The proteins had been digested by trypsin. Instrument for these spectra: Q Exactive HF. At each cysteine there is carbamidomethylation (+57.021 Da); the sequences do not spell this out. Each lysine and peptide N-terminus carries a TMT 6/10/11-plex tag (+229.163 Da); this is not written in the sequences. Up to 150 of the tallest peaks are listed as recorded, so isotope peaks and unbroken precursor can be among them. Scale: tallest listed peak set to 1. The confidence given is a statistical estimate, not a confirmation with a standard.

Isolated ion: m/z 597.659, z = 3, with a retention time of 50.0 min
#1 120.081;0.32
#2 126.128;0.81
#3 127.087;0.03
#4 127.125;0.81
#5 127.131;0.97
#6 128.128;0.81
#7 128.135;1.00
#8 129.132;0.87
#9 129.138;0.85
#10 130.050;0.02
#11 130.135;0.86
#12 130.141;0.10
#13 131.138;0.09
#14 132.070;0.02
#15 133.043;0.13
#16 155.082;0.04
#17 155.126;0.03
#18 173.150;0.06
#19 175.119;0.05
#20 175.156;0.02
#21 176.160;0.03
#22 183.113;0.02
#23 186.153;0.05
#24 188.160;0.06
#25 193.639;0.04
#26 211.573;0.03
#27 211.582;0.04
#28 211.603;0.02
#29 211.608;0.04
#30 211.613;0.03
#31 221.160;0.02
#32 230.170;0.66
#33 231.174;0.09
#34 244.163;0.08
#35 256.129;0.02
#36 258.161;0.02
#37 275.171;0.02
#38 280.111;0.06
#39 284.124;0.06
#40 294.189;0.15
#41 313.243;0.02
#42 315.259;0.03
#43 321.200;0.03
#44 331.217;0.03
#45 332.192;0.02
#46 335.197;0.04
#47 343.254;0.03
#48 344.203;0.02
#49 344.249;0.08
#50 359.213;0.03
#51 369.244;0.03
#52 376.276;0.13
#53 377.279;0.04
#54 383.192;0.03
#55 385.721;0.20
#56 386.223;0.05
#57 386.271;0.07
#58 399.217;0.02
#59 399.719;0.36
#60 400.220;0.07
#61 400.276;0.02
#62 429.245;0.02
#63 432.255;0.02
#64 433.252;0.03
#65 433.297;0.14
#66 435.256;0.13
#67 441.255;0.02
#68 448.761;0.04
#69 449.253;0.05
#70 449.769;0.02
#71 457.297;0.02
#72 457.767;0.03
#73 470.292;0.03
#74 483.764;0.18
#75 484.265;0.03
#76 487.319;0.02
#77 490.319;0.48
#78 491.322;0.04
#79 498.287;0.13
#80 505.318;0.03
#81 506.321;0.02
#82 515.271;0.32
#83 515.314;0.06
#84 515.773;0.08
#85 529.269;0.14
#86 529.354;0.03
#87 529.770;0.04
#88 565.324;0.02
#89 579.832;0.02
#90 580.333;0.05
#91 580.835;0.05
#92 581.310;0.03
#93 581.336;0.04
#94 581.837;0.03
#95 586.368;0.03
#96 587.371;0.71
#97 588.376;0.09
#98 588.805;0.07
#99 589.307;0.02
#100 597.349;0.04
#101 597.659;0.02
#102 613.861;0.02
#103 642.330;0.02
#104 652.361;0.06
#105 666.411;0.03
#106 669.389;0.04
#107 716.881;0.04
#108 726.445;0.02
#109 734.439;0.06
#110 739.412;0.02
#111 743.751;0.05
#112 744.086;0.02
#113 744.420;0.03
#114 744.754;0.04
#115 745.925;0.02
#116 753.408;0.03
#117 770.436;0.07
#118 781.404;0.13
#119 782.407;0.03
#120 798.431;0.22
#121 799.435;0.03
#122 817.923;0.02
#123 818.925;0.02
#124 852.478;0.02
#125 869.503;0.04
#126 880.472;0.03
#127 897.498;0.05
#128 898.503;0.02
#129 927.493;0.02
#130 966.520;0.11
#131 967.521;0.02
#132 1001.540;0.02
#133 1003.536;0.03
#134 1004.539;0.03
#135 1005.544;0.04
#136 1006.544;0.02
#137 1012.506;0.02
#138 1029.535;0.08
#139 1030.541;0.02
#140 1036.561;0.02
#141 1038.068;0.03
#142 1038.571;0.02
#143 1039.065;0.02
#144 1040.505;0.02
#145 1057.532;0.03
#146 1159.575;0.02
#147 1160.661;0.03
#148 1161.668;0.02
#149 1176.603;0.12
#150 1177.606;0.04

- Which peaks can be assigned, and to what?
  {"120.081": "Imm-F", "126.128": "reporter", "127.087": "PG-CO internal", "127.125": "reporter", "127.131": "reporter", "128.128": "reporter", "128.135": "reporter", "129.132": "reporter", "129.138": "reporter", "130.135": "reporter", "130.141": "reporter", "131.138": "reporter", "133.043": "Imm-C(cam)", "155.082": "PG internal", "193.639": "b1++", "230.170": "intact tag", "231.174": "intact tag M+1", "258.161": "b2++", "284.124": "EPG internal", "294.189": "y4++", "335.197": "b4++", "359.213": "y5-NH3++", "376.276": "y1", "377.279": "y1 M+1", "383.192": "PGEV internal", "386.271": "b1", "399.719": "b5++", "400.220": "b5++ M+1", "433.297": "y2", "449.253": "b6++", "487.319": "a2", "490.319": "y3", "491.322": "y3 M+1", "498.287": "b2-NH3", "515.314": "b2", "529.269": "b7++", "529.770": "b7++ M+1", "587.371": "y4", "588.376": "y4 M+1", "597.659": "precursor+++", "642.330": "b9-H2O++", "652.361": "b4-NH3", "669.389": "b4", "734.439": "y5", "770.436": "a5", "781.404": "b5-NH3", "782.407": "b5-NH3 M+1", "798.431": "b5", "799.435": "b5 M+1", "869.503": "a6", "880.472": "b6-NH3", "897.498": "b6", "898.503": "b6 M+1", "1029.535": "a7", "1030.541": "a7 M+1", "1040.505": "b7-NH3", "1057.532": "b7"}

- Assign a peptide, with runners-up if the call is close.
  REPGEVCFPGGK, 99%